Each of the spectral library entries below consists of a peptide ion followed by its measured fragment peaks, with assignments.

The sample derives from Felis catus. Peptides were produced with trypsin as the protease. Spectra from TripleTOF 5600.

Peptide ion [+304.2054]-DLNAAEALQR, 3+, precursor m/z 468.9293
102.0574 4
104.0515 5
136.0744 16
143.1001 4
145.1055 6
147.1066 5
147.1153 4
158.0931 9 y1-NH3
162.0945 4
166.1016 20
173.0888 4
175.1178 44 y1
177.1188 4
201.0892 13
201.1708 5
201.1797 6
201.1895 9
203.1837 5
219.1865 4
219.1973 6
242.1486 4 LQ internal
255.1452 12
268.1415 4
269.1218 4
272.1278 7
272.1707 33
272.1879 7
273.1812 4
286.1486 10 y2-NH3
303.1723 4 y2
305.2090 16 intact tag
305.2193 6
374.2307 18
382.2027 4
392.2409 6 a1
416.2583 7 y3
416.2737 6
419.2321 6
419.2517 23
420.2367 100 b1
421.2340 5
421.2559 7
487.2823 5
487.3019 19 y4
506.2893 4
533.3214 21 b2
533.3461 5
550.2873 7
598.3124 4
598.3348 7 y5-H2O
616.3461 22 y5
616.3709 8
617.3261 4
619.3881 6
627.3412 4
647.3519 15
647.3705 25 b3
647.3904 8
687.3645 4
687.3773 5 y6
687.4037 10
718.3952 9 b4
744.4154 4
758.4124 9 y7
Reliability: almost certain, 99%